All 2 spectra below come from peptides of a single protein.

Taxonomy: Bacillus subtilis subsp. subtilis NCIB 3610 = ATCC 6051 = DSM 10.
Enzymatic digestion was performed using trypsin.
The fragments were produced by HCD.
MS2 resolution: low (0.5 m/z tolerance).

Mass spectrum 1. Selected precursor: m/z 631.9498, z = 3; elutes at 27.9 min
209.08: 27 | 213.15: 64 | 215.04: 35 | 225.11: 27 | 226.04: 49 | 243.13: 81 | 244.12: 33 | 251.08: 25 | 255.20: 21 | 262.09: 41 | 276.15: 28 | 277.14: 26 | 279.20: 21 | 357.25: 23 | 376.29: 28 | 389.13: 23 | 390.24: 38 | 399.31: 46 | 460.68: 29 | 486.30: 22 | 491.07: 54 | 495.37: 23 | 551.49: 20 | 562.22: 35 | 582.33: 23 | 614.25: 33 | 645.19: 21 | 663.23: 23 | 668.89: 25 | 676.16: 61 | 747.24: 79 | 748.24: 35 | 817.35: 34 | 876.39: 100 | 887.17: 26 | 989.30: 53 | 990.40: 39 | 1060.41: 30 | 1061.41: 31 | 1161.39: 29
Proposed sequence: QNPDYDTALEANYHSR
Confidence: very strong, 99%
Other contenders: none
Peak assignments:
209.08: 27 "?" | 213.15: 64 "?" | 215.04: 35 "a2" | 225.11: 27 "b2-18" | 226.04: 49 "?" | 243.13: 81 "b2" | 244.12: 33 "?" | 251.08: 25 "?" | 255.20: 21 "?" | 262.09: 41 "y2" | 276.15: 28 "?" | 277.14: 26 "?" | 279.20: 21 "?" | 357.25: 23 "?" | 376.29: 28 "?" | 389.13: 23 "?" | 390.24: 38 "?" | 399.31: 46 "y3" | 460.68: 29 "?" | 486.30: 22 "y8-18^2" | 491.07: 54 "?" | 495.37: 23 "y8^2" | 551.49: 20 "y14^3" | 562.22: 35 "y4" | 582.33: 23 "?" | 614.25: 33 "?" | 645.19: 21 "?" | 663.23: 23 "?" | 668.89: 25 "?" | 676.16: 61 "y5" | 747.24: 79 "y6" | 748.24: 35 "?" | 817.35: 34 "?" | 876.39: 100 "y7" | 887.17: 26 "?" | 989.30: 53 "y8" | 990.40: 39 "y8 M+1" | 1060.41: 30 "y9" | 1061.41: 31 "?" | 1161.39: 29 "y10"

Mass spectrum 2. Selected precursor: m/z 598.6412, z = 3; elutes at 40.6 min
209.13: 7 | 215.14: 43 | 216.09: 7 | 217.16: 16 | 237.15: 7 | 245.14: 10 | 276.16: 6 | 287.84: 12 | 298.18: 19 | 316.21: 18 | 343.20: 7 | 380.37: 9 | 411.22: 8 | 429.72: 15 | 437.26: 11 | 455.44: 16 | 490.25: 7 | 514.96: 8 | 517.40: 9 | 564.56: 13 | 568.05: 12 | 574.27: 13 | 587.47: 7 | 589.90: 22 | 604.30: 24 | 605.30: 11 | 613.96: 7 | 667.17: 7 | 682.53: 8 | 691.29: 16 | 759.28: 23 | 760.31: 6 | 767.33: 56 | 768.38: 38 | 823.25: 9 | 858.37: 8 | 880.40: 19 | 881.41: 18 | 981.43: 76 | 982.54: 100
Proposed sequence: DEWHVVGLVGQHYVR
Confidence: very strong, 99%
Other contenders: none
Peak assignments:
209.13: 7 "?" | 215.14: 43 "?" | 216.09: 7 "?" | 217.16: 16 "a2" | 237.15: 7 "?" | 245.14: 10 "b2" | 276.16: 6 "?" | 287.84: 12 "y4^2" | 298.18: 19 "?" | 316.21: 18 "?" | 343.20: 7 "?" | 380.37: 9 "y6^2" | 411.22: 8 "?" | 429.72: 15 "y7^2" | 437.26: 11 "y3" | 455.44: 16 "y12^3" | 490.25: 7 "?" | 514.96: 8 "y9^2" | 517.40: 9 "y13^3" | 564.56: 13 "y10^2" | 568.05: 12 "b4" | 574.27: 13 "y4" | 587.47: 7 "?" | 589.90: 22 "?" | 604.30: 24 "?" | 605.30: 11 "?" | 613.96: 7 "y11^2" | 667.17: 7 "b5" | 682.53: 8 "y12^2" | 691.29: 16 "?" | 759.28: 23 "y6" | 760.31: 6 "y6 M+1" | 767.33: 56 "?" | 768.38: 38 "?" | 823.25: 9 "b7" | 858.37: 8 "y7" | 880.40: 19 "?" | 881.41: 18 "?" | 981.43: 76 "?" | 982.54: 100 "?"

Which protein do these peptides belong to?
Putative phage-related protein YobO (yobO, O34433).

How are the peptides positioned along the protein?
QNPDYDTALEANYHSR (724-739), DEWHVVGLVGQHYVR (743-757).

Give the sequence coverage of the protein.
They cover 31 of 806 residues (4%).